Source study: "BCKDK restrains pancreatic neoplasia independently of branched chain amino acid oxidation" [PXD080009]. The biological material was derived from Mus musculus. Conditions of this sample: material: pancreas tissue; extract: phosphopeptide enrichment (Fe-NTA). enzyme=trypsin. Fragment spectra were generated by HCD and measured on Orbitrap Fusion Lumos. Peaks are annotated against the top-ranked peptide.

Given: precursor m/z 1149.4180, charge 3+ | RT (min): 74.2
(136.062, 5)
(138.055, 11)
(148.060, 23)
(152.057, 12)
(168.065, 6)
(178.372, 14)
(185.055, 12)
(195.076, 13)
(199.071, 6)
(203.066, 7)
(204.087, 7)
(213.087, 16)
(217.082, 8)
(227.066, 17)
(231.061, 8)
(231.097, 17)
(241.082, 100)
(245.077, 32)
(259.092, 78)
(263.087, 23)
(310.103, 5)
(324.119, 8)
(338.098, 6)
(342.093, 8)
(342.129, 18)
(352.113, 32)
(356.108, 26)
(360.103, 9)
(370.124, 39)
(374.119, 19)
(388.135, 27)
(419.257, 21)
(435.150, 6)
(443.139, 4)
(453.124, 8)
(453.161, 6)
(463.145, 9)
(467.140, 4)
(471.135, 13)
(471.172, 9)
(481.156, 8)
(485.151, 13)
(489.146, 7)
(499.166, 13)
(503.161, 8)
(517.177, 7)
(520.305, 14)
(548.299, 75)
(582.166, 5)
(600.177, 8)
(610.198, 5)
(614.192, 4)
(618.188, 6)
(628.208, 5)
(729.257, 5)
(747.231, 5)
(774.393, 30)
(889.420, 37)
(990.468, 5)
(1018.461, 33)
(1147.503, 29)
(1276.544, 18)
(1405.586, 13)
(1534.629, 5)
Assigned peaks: y1 148.060 | y2 263.087 | b1 419.257 | b2 548.299 | b4 774.393 | b5 889.420 | b6 1018.461 | b7 1147.503 | b8 1276.544 | b9 1405.586 | b10 1534.629 | y2-H2O 245.077 | y3-H2O 374.119 | y4-H2O 503.161 | a2 520.305 | a6 990.468 | internal-PED-H2O 324.119 | internal-EDD-H2O 342.093 | internal-PED 342.129 | internal-EDD 360.103 | internal-EEE-H2O 370.124 | internal-EEE 388.135 | internal-EPED 471.172 | internal-EEDD 489.146 | internal-EEEE 517.177 | internal-PEDEEE 729.257
Sequences that fit:
1) [TMTpro]-NEPEDEEEEEEEEEEEDDEEEEEDE | 90%
Explained intensity: 50%
Neutral mass: 3445.232 Da
Stretches of unproven order: P3-E4, E11-E23